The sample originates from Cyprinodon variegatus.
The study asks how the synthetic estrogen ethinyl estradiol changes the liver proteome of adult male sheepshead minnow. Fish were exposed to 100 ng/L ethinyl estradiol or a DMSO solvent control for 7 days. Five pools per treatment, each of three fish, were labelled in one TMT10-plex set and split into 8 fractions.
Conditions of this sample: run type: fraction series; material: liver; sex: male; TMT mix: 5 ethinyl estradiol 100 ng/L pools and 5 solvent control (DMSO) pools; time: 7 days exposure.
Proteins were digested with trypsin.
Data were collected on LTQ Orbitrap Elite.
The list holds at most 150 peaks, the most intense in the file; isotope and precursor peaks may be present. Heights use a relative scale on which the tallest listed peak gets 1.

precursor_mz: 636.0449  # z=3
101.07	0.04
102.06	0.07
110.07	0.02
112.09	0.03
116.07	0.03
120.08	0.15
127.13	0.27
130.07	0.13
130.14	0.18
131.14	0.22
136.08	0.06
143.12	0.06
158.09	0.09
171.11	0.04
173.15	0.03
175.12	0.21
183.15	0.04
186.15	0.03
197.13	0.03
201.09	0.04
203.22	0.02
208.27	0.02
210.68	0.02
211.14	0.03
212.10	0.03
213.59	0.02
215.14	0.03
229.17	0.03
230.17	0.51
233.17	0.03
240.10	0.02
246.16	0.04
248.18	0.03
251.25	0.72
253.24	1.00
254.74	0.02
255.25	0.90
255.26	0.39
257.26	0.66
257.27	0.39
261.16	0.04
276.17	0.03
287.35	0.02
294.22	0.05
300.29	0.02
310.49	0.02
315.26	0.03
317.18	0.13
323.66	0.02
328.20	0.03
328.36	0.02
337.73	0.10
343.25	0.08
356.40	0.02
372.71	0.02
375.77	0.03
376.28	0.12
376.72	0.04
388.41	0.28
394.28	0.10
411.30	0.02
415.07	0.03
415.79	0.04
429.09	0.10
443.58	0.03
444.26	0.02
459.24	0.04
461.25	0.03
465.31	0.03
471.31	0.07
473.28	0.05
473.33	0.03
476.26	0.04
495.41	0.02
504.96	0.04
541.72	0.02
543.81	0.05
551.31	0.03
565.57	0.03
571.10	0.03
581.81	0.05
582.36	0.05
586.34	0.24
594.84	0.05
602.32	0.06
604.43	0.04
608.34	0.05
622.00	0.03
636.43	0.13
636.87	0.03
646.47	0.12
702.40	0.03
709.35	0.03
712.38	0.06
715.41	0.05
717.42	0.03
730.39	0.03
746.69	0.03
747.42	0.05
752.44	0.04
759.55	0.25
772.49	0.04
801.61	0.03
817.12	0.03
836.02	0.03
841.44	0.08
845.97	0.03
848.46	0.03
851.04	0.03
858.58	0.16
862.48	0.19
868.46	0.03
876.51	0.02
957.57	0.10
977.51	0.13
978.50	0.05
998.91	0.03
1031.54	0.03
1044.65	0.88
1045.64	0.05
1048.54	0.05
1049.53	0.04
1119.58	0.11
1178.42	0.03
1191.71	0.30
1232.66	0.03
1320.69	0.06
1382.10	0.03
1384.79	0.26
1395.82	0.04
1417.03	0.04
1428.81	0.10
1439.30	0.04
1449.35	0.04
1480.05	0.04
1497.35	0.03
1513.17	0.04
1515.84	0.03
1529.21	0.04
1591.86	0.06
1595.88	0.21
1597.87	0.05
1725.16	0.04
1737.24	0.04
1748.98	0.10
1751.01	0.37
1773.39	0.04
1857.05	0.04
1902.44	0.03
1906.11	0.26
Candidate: (tmt)-K(tmt)SIAADFIEQGIR
How sure: confident
Modified residues: a TMT 6/10/11-plex tag on the N-terminus and a TMT 6/10/11-plex tag on K1
Precursor mass error: +2.1 ppm
Matched intensity: 33%
Cleavages seen: 10 of 12
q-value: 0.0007
Organism: Cyprinodon variegatus
Observed mass: 1905.113 Da
Specificity: one end was not made by the enzyme
Ions assigned:
m/z 101.07: imm. Q
m/z 102.06: imm. E
m/z 112.09: imm. R-NH3
m/z 120.08: imm. F
m/z 127.13: reporter ion
m/z 130.14: reporter ion
m/z 131.14: reporter ion
m/z 158.09: y1-NH3
m/z 175.12: y1
m/z 230.17: whole tag
m/z 294.22: b1(2+)
m/z 328.20: y3-NH3
m/z 337.73: b2(2+)
m/z 394.28: b3(2+)
m/z 465.31: b5(2+)
m/z 473.28: y4
m/z 602.32: y5
m/z 646.47: a2
m/z 715.41: y6
m/z 717.42: b9(2+)
m/z 759.55: a3
m/z 858.58: b4
m/z 862.48: y7
m/z 977.51: y8
m/z 1044.65: b6
m/z 1048.54: y9
m/z 1119.58: y10
m/z 1191.71: b7
m/z 1232.66: y11
m/z 1906.11: p